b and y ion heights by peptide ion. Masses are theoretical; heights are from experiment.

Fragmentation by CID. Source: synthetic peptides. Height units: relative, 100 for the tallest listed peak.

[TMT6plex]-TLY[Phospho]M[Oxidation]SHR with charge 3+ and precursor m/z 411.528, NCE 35
156.59 5 y2(2+)
175.12 29 y1
200.11 7 y3(2+)
273.63 12 y4(2+)
312.18 23 y2
331.22 19 b1
395.14 24 y5(2+)
399.21 100 y3
444.30 54 b2
529.73 23 b6(2+)
546.25 11 y4
687.33 31 b3
789.27 3 y5
834.37 3 b4
921.40 1 b5

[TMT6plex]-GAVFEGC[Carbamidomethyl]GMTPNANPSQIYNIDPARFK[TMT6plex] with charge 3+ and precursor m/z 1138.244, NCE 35
358.23 7 b2
376.28 8 y1
424.27 63 y5(2+)
457.30 14 b3
481.78 2 y6(2+)
523.34 9 y2
538.33 2 y7(2+)
595.35 3 y8(2+)
604.37 13 b4
676.88 5 y9(2+)
679.45 3 y3
733.41 30 b5
750.48 2 y4
790.43 9 b6
797.45 4 y11(2+)
840.97 3 y12(2+)
847.54 100 y5
889.49 53 y13(2+)
946.52 17 y14(2+)
950.46 15 b7
962.56 18 y6
982.03 5 y15(2+)
1007.48 24 b8
1039.06 3 y16(2+)
1075.65 7 y7
1087.58 64 y17(2+)
1189.69 13 y8
1203.63 5 y19(2+)
1232.14 8 y20(2+)
1239.57 62 b10
1312.15 4 y21(2+)
1336.62 5 b11
1340.66 32 y22(2+)
1352.75 23 y9
1405.18 10 y23(2+)
1445.69 7 b25(2+)
1450.67 7 b12
1465.84 9 y10
1478.72 17 y24(2+)
1519.23 4 b26(2+)
1521.70 11 b13
1528.25 9 y25(2+)
1563.77 3 y26(2+)
1593.90 5 y11
1635.75 27 b14
1680.93 3 y12
1777.98 18 y13
1819.83 1 b16
1892.02 3 y14
1947.89 2 b17
1963.06 1 y15

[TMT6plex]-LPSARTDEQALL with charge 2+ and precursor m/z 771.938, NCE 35
316.22 2 y3
343.25 33 b1
485.78 50 b7(2+)
527.34 3 b3
550.30 21 b8(2+)
598.38 4 b4
600.81 3 y11(2+)
614.33 18 b9(2+)
649.85 58 b10(2+)
706.39 100 b11(2+)
754.48 2 b5
945.50 2 y8
970.55 8 b7
1016.54 2 y9
1099.59 2 b8
1103.57 2 y10
1200.62 92 y11
1227.65 3 b9
1298.69 6 b10

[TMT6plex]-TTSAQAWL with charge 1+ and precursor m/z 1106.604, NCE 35
331.22 1 b1
432.27 4 b2
519.30 9 b3
590.33 16 b4
718.39 63 b5
789.43 100 b6
975.51 83 b7

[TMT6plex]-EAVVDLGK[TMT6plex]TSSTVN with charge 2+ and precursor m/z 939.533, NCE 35
359.21 10 b1
430.25 11 b2
529.32 21 b3
628.39 13 b4
635.89 13 b8(2+)
686.42 8 b9(2+)
724.91 3 y12(2+)
729.93 14 b10(2+)
743.41 56 b5
760.43 3 y13(2+)
773.45 24 b11(2+)
823.97 19 b12(2+)
856.50 16 b6
873.51 100 b13(2+)
913.52 17 b7
965.55 3 y7
1135.65 19 y9
1250.68 3 y10
1270.78 3 b8
1349.75 6 y11
1371.82 2 b9
1448.82 3 y12
1458.86 3 b10
1519.85 2 y13

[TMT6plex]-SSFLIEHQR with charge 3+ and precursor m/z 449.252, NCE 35
175.12 15 y1
220.62 23 y3(2+)
285.14 11 y4(2+)
303.18 21 y2
317.20 2 b1
341.69 34 y5(2+)
398.23 11 y6(2+)
404.23 10 b2
440.24 79 y3
471.76 2 y7(2+)
515.28 5 y8(2+)
522.29 16 b7(2+)
551.30 69 b3
569.28 85 y4
586.32 25 b8(2+)
664.39 100 b4
682.36 31 y5
777.47 18 b5
906.51 8 b6

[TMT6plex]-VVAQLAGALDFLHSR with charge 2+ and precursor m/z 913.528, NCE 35
262.15 2 y2
329.24 21 b1
399.21 2 y3
428.31 24 b2
444.24 3 y7(2+)
499.34 18 b3
508.27 3 y9(2+)
512.29 10 y4
543.79 2 y10(2+)
600.33 1 y11(2+)
627.40 56 b4
659.36 100 y5
664.36 3 y12(2+)
699.88 2 y13(2+)
740.49 48 b5
749.41 13 y14(2+)
774.39 16 y6
782.96 10 b13(2+)
811.52 36 b6
826.47 8 b14(2+)
868.55 27 b7
887.47 29 y7
939.58 15 b8
958.51 12 y8
1015.53 40 y9
1052.67 14 b9
1086.57 43 y10
1167.69 69 b10
1199.65 21 y11
1314.76 13 b11
1327.71 11 y12
1398.75 19 y13
1427.85 8 b12
1497.82 30 y14
1564.90 3 b13
1651.94 4 b14

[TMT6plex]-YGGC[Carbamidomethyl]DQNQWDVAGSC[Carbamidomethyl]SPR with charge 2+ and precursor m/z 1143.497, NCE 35
359.20 2 y3
393.23 9 b1
450.26 3 b2
507.28 3 b3
519.23 3 y4
606.27 3 y5
663.29 12 y6
667.31 5 b4
734.33 19 y7
782.33 86 b5
833.39 100 y8
910.39 9 b6
948.42 17 y9
1024.44 12 b7
1152.49 9 b8
1262.56 6 y11
1338.57 9 b9
1376.60 11 y12
1453.60 72 b10
1504.66 41 y13
1552.67 12 b11
1619.69 3 y14
1623.71 9 b12
1767.76 2 b14
1836.74 2 y16
1893.76 9 y17

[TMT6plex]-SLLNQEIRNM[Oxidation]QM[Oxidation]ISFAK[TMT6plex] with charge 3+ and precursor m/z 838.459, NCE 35
681.41 67 y4
785.47 33 b5
786.92 33 b11(2+)
794.50 33 y5
800.43 67 y11(2+)
914.51 100 b6

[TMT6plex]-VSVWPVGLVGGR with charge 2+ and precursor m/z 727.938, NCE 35
289.16 4 y3
329.24 32 b1
388.23 7 y4
416.27 37 b2
470.77 1 y9(2+)
501.31 3 y5
515.34 61 b3
558.34 14 y6
657.40 8 y7
701.42 68 b4
754.46 100 y8
798.47 4 b5
897.54 15 b6
940.54 80 y9
954.56 16 b7
1039.60 24 y10
1067.65 12 b8
1126.64 88 y11
1166.71 11 b9
1223.73 3 b10
1280.76 6 b11

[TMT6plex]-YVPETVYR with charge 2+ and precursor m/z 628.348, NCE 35
338.18 4 y2
393.23 66 b1
437.25 4 y3
492.30 83 b2
538.30 77 y4
589.35 2 b3
667.34 2 y5
718.40 61 b4
764.39 100 y6
819.45 28 b5
863.46 46 y7
918.51 41 b6
1081.58 26 b7